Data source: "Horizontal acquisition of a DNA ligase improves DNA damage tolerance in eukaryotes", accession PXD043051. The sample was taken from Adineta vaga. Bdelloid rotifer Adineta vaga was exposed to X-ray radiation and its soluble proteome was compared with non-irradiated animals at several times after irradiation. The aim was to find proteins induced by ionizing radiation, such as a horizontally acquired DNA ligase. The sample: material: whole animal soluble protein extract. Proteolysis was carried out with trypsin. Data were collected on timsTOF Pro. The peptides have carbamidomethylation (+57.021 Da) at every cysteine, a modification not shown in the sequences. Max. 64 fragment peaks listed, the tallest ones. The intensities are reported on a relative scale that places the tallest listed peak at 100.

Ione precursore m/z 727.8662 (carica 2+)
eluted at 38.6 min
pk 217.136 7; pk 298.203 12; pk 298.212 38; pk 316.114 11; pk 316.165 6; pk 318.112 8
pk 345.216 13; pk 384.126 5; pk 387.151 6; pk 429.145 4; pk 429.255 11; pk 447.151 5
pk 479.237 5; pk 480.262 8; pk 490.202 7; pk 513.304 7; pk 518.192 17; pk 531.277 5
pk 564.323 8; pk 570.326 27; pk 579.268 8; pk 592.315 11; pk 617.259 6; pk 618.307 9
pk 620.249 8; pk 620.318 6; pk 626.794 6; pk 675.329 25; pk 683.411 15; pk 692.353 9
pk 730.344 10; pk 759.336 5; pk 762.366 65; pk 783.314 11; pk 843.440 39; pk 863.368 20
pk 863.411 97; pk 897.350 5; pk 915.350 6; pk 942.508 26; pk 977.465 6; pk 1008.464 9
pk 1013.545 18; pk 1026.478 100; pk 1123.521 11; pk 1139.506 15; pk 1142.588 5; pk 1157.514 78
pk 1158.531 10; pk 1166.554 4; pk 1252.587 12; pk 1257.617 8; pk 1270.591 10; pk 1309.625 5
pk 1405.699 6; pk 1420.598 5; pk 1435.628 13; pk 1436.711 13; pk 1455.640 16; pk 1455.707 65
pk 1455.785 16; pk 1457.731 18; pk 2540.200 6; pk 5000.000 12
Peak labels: y5 at 531.277 | y6 +S at 618.307 | y7 +G at 675.329 | y8 +S at 762.366 | y9 +T at 863.411 | y10 +Y at 1026.478 | y11 +M at 1157.514 | y11^2+ at 579.268 | y12 +I at 1270.591 | y13^2+ +L at 692.353 | b3 +ALI at 298.212 | b4 +M at 429.255 | b5 +Y at 592.315 | y10-H2O at 1008.464 | y11-H2O at 1139.506 | y12-H2O at 1252.587 | y12-H2O^2+ at 626.794 | a5 at 564.323
Sequences that fit:
* ALIMYTSGSTGEPK: leaning
* AIIMYTSGSTGEPK: doubtful
Precursor neutral mass: 1453.718 Da